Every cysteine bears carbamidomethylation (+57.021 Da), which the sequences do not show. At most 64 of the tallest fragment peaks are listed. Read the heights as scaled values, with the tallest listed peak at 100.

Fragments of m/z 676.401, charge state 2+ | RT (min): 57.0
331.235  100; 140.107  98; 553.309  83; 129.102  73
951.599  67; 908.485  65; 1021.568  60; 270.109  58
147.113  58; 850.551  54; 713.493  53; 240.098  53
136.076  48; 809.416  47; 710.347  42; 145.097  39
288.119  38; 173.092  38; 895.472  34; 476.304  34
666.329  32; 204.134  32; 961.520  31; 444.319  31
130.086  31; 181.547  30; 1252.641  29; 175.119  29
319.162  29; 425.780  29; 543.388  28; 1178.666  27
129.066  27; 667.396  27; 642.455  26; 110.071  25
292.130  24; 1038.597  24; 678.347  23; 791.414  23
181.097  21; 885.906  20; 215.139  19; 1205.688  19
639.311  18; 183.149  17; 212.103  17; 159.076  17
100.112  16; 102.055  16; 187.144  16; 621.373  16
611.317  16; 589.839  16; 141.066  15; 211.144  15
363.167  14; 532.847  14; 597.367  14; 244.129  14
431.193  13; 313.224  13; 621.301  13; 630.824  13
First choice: GTEITHAVVIK(prop)K [90%]
Intensity explained: 55%
Cleavages seen: 10 of 11
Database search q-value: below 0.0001
Precursor neutral mass: 1350.787 Da
Order not fixed by the main ion series: G1-T2
Ions assigned:
m/z 331.235: y2
m/z 129.102: y1-H2O
m/z 951.599: y8
m/z 908.485: b9
m/z 1021.568: b10
m/z 270.109: b3-H2O
m/z 147.113: y1
m/z 850.551: y7
m/z 713.493: y6
m/z 809.416: b8
m/z 710.347: b7
m/z 288.119: b3
m/z 476.304: y8 2+
m/z 444.319: y3
m/z 130.086: y1-NH3
m/z 425.780: y7 2+
m/z 543.388: y4
m/z 667.396: precursor-H2O 2+
m/z 642.455: y5
m/z 110.071: imm(H)
m/z 215.139: IT internal
m/z 1205.688: b11
m/z 639.311: b6
m/z 159.076: b2
m/z 102.055: imm(E)
m/z 187.144: IT-CO internal
m/z 611.317: a6
m/z 141.066: b2-H2O
m/z 532.847: y9 2+
m/z 597.367: y10 2+
m/z 313.224: y2-H2O
m/z 621.301: b6-H2O

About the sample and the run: Organisms in this study: Escherichia coli and Homo sapiens. Conditions of this sample: strain: A549; material: cells; treatment: 4% formaldehyde fixation; dose: 1 mM labeling reagent; time: 30 min labeling; medium: Ham's F-12K with 10% FBS. Protein digestion was performed with trypsin. Spectra were acquired by HCD fragmentation; the instrument was Orbitrap Eclipse.